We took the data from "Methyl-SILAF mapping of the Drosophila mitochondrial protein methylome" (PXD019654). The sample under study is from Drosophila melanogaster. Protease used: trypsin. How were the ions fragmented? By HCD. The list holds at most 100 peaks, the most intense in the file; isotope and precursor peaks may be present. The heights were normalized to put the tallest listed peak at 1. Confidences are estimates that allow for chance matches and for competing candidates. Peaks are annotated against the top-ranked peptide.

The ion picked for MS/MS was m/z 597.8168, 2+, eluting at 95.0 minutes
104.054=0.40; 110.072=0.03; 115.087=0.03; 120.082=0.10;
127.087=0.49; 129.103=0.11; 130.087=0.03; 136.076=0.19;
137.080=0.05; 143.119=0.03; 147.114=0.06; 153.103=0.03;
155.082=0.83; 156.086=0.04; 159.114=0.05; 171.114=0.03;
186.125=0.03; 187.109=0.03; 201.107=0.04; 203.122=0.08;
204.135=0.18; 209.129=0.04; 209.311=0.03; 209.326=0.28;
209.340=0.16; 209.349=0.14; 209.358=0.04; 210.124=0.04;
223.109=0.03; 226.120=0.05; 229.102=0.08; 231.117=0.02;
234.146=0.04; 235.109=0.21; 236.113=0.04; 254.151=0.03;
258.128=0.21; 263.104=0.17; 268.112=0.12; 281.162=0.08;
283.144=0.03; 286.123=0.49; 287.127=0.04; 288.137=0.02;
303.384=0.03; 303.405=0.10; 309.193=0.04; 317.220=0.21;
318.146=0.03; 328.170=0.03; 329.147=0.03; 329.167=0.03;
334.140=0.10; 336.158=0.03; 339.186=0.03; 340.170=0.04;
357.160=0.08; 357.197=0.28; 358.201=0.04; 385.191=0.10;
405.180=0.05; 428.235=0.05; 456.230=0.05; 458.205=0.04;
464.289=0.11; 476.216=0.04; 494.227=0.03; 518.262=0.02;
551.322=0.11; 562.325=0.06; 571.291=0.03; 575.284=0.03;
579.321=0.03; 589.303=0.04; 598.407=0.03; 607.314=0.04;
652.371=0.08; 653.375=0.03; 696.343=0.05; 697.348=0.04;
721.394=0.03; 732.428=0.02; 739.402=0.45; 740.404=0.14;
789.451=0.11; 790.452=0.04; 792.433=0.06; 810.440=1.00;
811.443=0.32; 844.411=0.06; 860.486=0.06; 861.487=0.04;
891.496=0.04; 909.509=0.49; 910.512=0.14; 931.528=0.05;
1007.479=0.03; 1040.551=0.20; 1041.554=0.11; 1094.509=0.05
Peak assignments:
ion	m/z
immonium M	104.054
immonium F	120.082
a(2)	127.087
y(1)-H2O	129.103
y(1)-NH3	130.087
int(VA-CO)	143.119
y(1)	147.114
b(2)	155.082
b(2) 13C	156.086
int(VA)	171.114
y(2)-H2O	186.125
y(2)-NH3	187.109
int(PM-CO)	201.107
int(MV-CO)	203.122
y(2)	204.135
int(PM)	229.102
int(MV)	231.117
int(SF)	235.109
int(SF) 13C	236.113
a(3)	258.128
b(3)-H2O	268.112
b(3)	286.123
b(3) 13C	287.127
y(3)	317.220
int(TSF-H2O)	318.146
int(PMV)	328.170
int(TSF)	336.158
a(4)	357.197
a(4) 13C	358.201
b(4)	385.191
a(5)	428.235
b(5)	456.230
y(4)	464.289
y(5)	551.322
precursor-NH3²⁺	589.303
y(6)	652.371
y(6) 13C	653.375
y(7)-H2O	721.394
y(7)	739.402
y(7) 13C	740.404
y(8)-H2O	792.433
y(8)	810.440
y(8) 13C	811.443
y(9)-H2O	891.496
y(9)	909.509
y(9) 13C	910.512
y(10)	1040.551
y(10) 13C	1041.554
Best hit: GPMVASTSFLGK
Match probability: 0.99
Other possibilities: n/a
Modified residues: none | Elemental formula: C53H87N13O16S | Calculated mass: 1193.6114 Da | Backbone bonds with an ion: 10 of 11 | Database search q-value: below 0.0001 | Taxon: Drosophila melanogaster | Precursor neutral mass: 1193.619 Da | Residues whose order the peaks leave open: G1-P2